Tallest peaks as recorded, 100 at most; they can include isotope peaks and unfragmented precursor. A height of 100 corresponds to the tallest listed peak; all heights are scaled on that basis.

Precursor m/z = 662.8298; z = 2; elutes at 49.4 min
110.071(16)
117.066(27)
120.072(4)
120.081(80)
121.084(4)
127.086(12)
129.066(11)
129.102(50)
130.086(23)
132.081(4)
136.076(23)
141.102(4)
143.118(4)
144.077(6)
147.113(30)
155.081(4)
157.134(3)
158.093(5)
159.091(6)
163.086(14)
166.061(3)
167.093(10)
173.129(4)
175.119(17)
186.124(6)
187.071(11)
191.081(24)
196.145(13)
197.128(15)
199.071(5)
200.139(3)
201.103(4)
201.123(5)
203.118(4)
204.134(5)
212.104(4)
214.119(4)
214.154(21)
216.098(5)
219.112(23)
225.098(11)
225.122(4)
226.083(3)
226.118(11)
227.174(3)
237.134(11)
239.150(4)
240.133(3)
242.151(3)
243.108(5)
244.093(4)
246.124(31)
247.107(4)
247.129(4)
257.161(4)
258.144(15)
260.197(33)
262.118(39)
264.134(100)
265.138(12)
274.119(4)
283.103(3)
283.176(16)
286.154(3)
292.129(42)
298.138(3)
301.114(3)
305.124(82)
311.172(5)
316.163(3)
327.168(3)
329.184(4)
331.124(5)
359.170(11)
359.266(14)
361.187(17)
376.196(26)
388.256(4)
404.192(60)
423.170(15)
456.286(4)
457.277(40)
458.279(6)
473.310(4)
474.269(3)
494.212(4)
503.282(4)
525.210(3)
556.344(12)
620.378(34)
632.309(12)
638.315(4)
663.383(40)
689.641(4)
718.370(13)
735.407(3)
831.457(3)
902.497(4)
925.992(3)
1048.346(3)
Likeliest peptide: (cam)-SFMALSQDIQK (prob. 70%)
Measured neutral mass: 1323.645 Da
Ion assignments: a1 = 117.066, immonium F = 120.081, immonium F M+1 = 121.084, y1-18 = 129.102, y1-17 = 130.086, y1 = 147.113, y2-18 = 257.161, y2-17 = 258.144, a2 = 264.134, a2 M+1 = 265.138, b2-18 = 274.119, b2 = 292.129, internal LSQ-18 = 311.172, internal LSQ = 329.184, internal SQD = 331.124, y3 = 388.256, b3 = 423.170, b4 = 494.212, y4 = 503.282, y6 = 718.370, y7 = 831.457, y8 = 902.497

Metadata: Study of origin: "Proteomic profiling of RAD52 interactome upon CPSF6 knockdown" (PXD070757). Sample organism: Homo sapiens. The sample: strain: HEK293T; material: cells; genotype: control shRNA; treatment: RAD52-FLAG bait; extract: anti-FLAG immunoprecipitation. Proteolysis was carried out with trypsin. Tandem mass spectra were obtained on Q Exactive by means of HCD fragmentation.